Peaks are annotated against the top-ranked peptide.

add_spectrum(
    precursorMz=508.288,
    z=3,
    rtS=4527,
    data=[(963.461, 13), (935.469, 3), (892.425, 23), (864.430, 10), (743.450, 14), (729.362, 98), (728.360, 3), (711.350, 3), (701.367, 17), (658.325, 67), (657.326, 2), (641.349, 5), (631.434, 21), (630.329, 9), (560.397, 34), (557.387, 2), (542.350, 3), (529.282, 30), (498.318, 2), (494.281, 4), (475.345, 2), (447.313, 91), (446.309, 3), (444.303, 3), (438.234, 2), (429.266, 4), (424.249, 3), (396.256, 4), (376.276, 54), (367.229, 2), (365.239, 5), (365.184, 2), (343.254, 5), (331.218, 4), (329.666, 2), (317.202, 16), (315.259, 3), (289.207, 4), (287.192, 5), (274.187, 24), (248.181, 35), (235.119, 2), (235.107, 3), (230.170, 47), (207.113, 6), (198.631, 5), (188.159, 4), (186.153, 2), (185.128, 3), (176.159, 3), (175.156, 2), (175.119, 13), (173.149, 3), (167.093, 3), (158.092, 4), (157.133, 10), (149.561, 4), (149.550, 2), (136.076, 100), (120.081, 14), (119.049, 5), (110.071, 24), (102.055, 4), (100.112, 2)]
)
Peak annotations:
| m/z | ion |
|---|---|
| 376.276 | y1 |
| 447.313 | y2 |
| 560.397 | y3 |
| 631.434 | y4 |
| 317.202 | b1 |
| 529.282 | b3 |
| 658.325 | b4 |
| 729.362 | b5 |
| 892.425 | b6 |
| 963.461 | b7 |
| 711.350 | b5-18 |
| 289.207 | a1 |
| 630.329 | a4 |
| 701.367 | a5 |
| 864.430 | a6 |
| 935.469 | a7 |
| 157.133 | int AI-28 |
| 185.128 | int AI |
| 207.113 | int AY-28 |
| 235.107 | int AY |
| 102.055 | imm E |
| 136.076 | imm Y |
| 230.170 | cleaved tag |
Peptide matches:
  [TMT6plex]-SPDEAYAIAK[TMT6plex] (prob. 0.99)
Formula: C63[13C]8H113N13[15N]2O21 | Intensity explained: 74% | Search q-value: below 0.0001

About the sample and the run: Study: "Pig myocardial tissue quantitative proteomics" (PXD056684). The biological material was derived from Sus scrofa domesticus. Sample details: strain: Large White; material: myocardial tissue. Digestion of the proteins employed trypsin. Which instrument and fragmentation? Orbitrap Fusion and HCD.